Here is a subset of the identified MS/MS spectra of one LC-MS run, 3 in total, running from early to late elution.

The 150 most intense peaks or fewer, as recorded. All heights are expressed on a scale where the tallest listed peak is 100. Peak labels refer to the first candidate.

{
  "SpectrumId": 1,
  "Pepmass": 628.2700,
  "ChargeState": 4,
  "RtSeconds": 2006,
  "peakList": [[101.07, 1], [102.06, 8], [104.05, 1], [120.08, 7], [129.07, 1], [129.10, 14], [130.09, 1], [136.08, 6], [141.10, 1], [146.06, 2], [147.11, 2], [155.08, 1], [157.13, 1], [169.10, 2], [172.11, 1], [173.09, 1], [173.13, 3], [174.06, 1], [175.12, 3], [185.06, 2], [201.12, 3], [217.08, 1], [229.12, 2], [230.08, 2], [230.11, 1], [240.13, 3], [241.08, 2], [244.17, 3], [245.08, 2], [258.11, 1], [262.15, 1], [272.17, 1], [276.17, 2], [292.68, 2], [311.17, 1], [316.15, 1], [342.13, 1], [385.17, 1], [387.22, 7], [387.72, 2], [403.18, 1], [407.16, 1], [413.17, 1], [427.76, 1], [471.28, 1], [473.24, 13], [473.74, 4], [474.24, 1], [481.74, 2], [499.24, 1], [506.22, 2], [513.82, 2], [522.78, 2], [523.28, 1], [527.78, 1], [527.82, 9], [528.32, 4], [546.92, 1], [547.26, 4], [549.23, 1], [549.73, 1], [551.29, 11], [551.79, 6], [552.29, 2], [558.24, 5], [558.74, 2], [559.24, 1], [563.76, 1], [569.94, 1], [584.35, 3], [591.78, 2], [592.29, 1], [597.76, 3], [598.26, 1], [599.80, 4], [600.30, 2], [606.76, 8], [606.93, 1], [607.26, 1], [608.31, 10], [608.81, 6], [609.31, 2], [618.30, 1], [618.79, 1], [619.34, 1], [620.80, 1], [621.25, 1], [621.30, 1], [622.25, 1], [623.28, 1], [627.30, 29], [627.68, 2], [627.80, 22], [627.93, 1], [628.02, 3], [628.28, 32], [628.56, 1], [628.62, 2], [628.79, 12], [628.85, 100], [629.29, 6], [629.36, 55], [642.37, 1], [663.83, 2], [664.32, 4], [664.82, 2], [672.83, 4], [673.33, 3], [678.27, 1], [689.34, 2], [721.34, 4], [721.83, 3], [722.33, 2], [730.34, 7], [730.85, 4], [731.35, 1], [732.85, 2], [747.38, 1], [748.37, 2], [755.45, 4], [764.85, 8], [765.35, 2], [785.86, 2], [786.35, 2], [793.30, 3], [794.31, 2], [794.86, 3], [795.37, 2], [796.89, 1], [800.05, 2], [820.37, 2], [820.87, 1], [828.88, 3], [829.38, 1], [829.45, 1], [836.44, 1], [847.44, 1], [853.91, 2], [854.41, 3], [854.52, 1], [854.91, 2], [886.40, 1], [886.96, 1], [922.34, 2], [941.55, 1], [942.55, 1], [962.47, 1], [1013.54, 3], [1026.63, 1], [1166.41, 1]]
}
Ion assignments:
m/z 175.12: y1 +R
m/z 387.22: y6^2
m/z 473.24: y8^2 +GD
m/z 522.78: y9^2 +V
m/z 551.29: y10^2 +G
m/z 608.31: y11^2 +N
m/z 672.83: y12^2 +E
m/z 730.34: y13^2 +D
m/z 794.86: y14^2 +E
m/z 276.17: b2 +FK
m/z 506.22: b4 +DD
m/z 621.25: b5 +D
m/z 678.27: b6 +G
m/z 793.30: b7 +D
m/z 922.34: b8 +E
m/z 1166.41: b10 +ED
m/z 599.80: y11-NH3^2
m/z 663.83: y12-H2O^2
m/z 664.32: y12-NH3^2
m/z 721.34: y13-H2O^2
m/z 721.83: y13-NH3^2
m/z 785.86: y14-H2O^2
m/z 786.35: y14-NH3^2
m/z 102.06: immonium E
m/z 120.08: immonium F
m/z 387.72: y6^2+i
m/z 473.74: y8^2+i
m/z 474.24: y8^2+2i
m/z 523.28: y9^2+i
m/z 551.79: y10^2+i
m/z 552.29: y10^2+2i
m/z 600.30: y11-NH3^2+i
m/z 608.81: y11^2+i
m/z 609.31: y11^2+2i
m/z 664.82: y12-NH3^2+i
m/z 673.33: y12^2+i
m/z 722.33: y13-NH3^2+i
m/z 730.85: y13^2+i
m/z 731.35: y13^2+2i
m/z 794.31: b7+i
m/z 795.37: y14^2+i
Top hit: FKDDDGDEEDENGVGDAELRER - secure, 99%
PTMs: none
Error: +1.3 ppm
Share of listed intensity explained: 25%
Cleavages seen: 14 of 21
Residues the ladder does not order: F1-K2, G15-D16, A17-E21
Apparently also in the isolation window: SDLSVIQRNPK [z=2] - y1 147.11, y2 244.17, b3 316.15, b4 403.18, y5 642.37, y6 755.45, y7 854.52, y8 941.55, b9 1013.54

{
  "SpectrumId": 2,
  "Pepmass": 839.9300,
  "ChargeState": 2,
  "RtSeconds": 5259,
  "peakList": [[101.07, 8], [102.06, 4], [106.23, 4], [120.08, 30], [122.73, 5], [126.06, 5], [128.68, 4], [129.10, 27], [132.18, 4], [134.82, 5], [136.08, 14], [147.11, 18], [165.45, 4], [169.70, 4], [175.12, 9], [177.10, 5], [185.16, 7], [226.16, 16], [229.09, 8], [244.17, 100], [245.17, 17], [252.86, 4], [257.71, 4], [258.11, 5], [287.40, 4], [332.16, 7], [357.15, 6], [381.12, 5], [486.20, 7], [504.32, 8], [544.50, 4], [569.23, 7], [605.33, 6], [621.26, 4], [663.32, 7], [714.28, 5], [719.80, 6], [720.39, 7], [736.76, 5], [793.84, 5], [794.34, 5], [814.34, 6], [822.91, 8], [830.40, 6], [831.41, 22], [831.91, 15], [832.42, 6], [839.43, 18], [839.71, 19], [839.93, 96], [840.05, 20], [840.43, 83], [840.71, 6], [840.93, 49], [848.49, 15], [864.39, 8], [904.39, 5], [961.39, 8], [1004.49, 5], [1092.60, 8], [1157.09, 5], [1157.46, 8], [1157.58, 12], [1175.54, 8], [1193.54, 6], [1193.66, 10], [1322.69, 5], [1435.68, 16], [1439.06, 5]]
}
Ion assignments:
m/z 147.11: y1 +K
m/z 244.17: y2 +P
m/z 504.32: y4 +FL
m/z 720.39: y6 +TD
m/z 848.49: y7 +K
m/z 1092.60: y9 +MI
m/z 1193.66: y10 +T
m/z 229.09: b2 +NN
m/z 357.15: b3 +Q
m/z 486.20: b4 +E
m/z 1175.54: b10
m/z 1435.68: b12 +FL
m/z 129.10: y1-H2O
m/z 226.16: y2-H2O
m/z 569.23: b5-H2O
m/z 814.34: b7-NH3
m/z 831.41: precursor-NH3^2
m/z 839.93: precursor^2
m/z 258.11: internal QE
m/z 101.07: immonium Q
m/z 102.06: immonium E
m/z 120.08: immonium F
m/z 245.17: y2+i
m/z 831.91: precursor-NH3^2+i
m/z 832.42: precursor-NH3^2+2i
m/z 840.43: precursor^2+i
m/z 840.93: precursor^2+2i
Top hit: NNQETMIKTDFLPK - secure, 99%
PTMs: none
Error: +3.5 ppm
Share of listed intensity explained: 68%
Cleavages seen: 9 of 13
Residues the ladder does not order: M6-I7, T9-D10, F11-L12

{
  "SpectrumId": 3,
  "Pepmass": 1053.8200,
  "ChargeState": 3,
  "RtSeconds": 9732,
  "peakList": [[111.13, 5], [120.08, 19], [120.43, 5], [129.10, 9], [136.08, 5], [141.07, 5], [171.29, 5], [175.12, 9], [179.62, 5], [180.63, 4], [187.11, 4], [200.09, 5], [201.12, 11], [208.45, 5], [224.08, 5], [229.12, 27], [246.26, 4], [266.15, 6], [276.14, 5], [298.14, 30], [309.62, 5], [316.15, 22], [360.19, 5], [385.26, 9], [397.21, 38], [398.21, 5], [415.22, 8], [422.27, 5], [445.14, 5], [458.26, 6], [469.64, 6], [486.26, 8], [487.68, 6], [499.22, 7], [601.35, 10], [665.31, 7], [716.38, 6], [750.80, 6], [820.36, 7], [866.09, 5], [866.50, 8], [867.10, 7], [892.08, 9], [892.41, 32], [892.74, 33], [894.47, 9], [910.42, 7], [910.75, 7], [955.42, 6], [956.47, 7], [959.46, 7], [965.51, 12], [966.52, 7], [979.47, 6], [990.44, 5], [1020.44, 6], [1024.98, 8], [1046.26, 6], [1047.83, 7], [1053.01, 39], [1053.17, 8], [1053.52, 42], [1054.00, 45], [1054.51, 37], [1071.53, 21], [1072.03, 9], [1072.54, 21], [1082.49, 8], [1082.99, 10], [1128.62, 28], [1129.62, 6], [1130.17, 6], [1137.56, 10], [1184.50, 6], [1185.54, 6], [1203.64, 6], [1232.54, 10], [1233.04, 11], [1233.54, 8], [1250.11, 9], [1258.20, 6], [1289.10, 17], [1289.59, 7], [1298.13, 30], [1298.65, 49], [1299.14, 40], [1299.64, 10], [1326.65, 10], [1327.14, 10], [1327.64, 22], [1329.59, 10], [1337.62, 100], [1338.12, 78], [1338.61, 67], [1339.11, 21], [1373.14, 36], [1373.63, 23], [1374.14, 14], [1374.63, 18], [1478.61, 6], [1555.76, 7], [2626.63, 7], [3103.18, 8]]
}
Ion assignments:
m/z 175.12: y1 +R
m/z 601.35: y5
m/z 716.38: y6 +D
m/z 959.46: y8 +QD
m/z 910.42: y15^2
m/z 1024.98: y17^2 +QT
m/z 1082.49: y18^2 +D
m/z 1232.54: y21^2 +NAD
m/z 1289.10: y22^2 +L
m/z 1337.62: y23^2 +P
m/z 1373.14: y24^2 +A
m/z 229.12: b2 +DI
m/z 316.15: b3 +S
m/z 415.22: b4 +V
m/z 486.26: b5 +A
m/z 298.14: b3-H2O
m/z 397.21: b4-H2O
m/z 979.47: b10-NH3
m/z 201.12: a2
m/z 458.26: a5
m/z 1047.83: precursor-H2O^3
m/z 187.11: internal SV
m/z 398.21: b4-H2O+i
m/z 1082.99: y18^2+i
m/z 1233.04: y21^2+i
m/z 1233.54: y21^2+2i
m/z 1289.59: y22^2+i
m/z 1338.12: y23^2+i
m/z 1338.61: y23^2+2i
m/z 1339.11: y23^2+3i
Top hit: DISVAPLNADDQTLLEQMMDQDDGVRNR - probable, 90%
PTMs: none
Error: -7.2 ppm
Share of listed intensity explained: 40%
Cleavages seen: 13 of 27
Residues the ladder does not order: D1-I2, N8-D10, Q12-T13, L14-D20, Q21-D22, G24-N27

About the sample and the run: Sample organism: Homo sapiens. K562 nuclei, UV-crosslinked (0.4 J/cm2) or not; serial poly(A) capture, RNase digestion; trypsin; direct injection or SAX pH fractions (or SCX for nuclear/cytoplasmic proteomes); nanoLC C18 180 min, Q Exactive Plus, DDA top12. The protein sample was treated with trypsin for digestion. Spectra were acquired by HCD fragmentation.